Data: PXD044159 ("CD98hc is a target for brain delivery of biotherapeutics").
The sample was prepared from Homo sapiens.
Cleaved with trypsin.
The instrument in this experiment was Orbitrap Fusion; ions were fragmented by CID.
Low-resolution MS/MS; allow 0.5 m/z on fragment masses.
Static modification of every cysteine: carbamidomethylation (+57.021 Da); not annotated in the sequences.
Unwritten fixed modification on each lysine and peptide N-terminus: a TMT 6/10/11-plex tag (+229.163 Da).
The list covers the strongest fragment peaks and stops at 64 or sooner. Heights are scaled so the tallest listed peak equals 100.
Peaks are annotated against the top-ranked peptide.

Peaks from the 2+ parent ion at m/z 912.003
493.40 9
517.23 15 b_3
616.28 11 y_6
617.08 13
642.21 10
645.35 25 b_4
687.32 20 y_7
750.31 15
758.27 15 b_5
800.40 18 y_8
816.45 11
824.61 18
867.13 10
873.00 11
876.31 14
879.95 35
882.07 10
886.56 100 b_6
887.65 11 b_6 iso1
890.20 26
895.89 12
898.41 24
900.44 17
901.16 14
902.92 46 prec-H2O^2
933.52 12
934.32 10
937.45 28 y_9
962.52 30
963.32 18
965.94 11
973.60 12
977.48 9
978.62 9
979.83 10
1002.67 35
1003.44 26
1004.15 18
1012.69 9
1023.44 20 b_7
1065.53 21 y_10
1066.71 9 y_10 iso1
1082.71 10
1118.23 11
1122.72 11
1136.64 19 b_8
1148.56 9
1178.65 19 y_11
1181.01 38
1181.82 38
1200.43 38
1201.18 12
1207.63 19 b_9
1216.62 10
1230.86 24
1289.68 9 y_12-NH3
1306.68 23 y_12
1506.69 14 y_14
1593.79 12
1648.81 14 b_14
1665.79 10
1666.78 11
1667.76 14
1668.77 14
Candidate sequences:
1) SAEQIQHLAGAIAER - 0.99
Mods: only the fixed ones
Elemental formula: C75[13C]4H132N23[15N]O25
Monoisotopic mass: 1821.9900 Da
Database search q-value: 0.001
Protein: Laminin subunit beta-2 (LAMB2, P55268)
Location: 1548-1562
Peptide ends: one end was not made by the enzyme